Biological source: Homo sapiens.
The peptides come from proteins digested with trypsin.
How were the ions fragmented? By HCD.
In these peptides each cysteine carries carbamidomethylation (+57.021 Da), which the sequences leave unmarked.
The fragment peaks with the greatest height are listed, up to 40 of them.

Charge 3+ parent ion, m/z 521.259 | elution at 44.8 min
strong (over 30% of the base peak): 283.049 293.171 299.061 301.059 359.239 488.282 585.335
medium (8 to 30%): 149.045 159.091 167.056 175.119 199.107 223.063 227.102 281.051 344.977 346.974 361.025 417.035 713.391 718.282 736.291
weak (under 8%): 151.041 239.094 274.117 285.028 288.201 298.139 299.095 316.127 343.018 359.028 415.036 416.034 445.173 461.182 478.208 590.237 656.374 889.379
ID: QYWEELGAPEALR (near certain, 99%)
PTMs: none | Elemental formula: C71H104N18O22 | Calculated mass: 1560.7573 Da | Matched intensity: 48% | Protein match: DNA-directed RNA polymerase, mitochondrial (POLRMT, O00411) | Residues: 551-563 | Stretches of unproven order: Q1-W3
Ion assignments: 159.091 imm(W), 175.119 y1, 199.107 internal-PE-28, 227.102 internal-PE, 274.117 b2-18, 288.201 y2, 293.171 y5^2, 298.139 internal-APE, 316.127 internal-WE, 359.239 y3, 445.173 internal-WEE, 461.182 b3-17, 478.208 b3, 488.282 y4, 585.335 y5, 656.374 y6, 713.391 y7, 718.282 b5-18, 736.291 b5, 889.379 b7-17